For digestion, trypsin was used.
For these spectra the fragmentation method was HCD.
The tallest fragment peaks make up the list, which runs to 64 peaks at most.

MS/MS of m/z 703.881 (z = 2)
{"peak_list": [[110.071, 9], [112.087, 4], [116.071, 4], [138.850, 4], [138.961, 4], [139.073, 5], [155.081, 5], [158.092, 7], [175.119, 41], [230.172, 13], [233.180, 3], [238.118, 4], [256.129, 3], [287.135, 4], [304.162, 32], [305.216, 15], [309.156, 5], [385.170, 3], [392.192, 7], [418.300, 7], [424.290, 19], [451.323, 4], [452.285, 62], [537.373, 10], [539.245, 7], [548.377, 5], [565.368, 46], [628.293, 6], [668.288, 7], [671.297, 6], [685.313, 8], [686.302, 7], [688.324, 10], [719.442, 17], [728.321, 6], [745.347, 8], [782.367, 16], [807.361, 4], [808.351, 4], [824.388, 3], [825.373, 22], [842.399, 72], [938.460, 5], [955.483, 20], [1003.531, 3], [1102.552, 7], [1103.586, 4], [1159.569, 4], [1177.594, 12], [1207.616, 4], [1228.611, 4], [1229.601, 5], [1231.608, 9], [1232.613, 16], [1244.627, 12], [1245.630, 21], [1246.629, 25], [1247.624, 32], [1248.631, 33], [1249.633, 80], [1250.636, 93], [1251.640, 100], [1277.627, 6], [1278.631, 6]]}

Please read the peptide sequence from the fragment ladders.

The 2+ precursor at m/z 703.881 corresponds to a neutral mass of 1405.747 Da.

The y ions, taken from the C-terminus, build up from water plus a proton (19.018):
y1 175.119: +156.101 = R
y2 304.162: +129.043 = E
y ion 688.324: +384.162 = a gap (residues unknown)
y ion 745.347: +57.023 = G
y ion 842.399: +97.052 = P
y ion 955.483: +113.084 = L/I
Interval from the last y ion to the full peptide (MH+): 451.27 = F with the terminal +304.21

Reading from the N-terminal end, the b series starts at a proton (1.007):
b1 452.285: +451.278 = F with the terminal +304.21
b2 565.368: +113.083 = L/I
b4 719.442: +154.074 = maybe G + P; order not shown

These singly charged ions give only part of the sequence: (+304.21)-FLPG{384.162}ER. Any L could be I.

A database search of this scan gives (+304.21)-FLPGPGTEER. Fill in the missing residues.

384.162 = PGTE (calculated 384.164)
Total: 1405.753 Da calculated, 1405.747 Da from the precursor.

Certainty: 90%
Peak identities: {"842.399": "y8", "452.285": "b1", "565.368": "b2", "175.119": "y1", "304.162": "y2", "825.373": "y8-NH3", "955.483": "y9", "424.290": "a1", "719.442": "b4", "305.216": "tag ion", "688.324": "y6", "537.373": "a2", "745.347": "y7", "539.245": "internal-PGPGTE", "158.092": "y1-NH3", "671.297": "y6-NH3", "728.321": "y7-NH3", "938.460": "y9-NH3", "309.156": "internal-PGPG", "238.118": "internal-PGT-H2O", "112.087": "immonium R-NH3", "287.135": "y2-NH3", "256.129": "internal-PGT", "824.388": "y8-H2O", "385.170": "internal-PGTE"}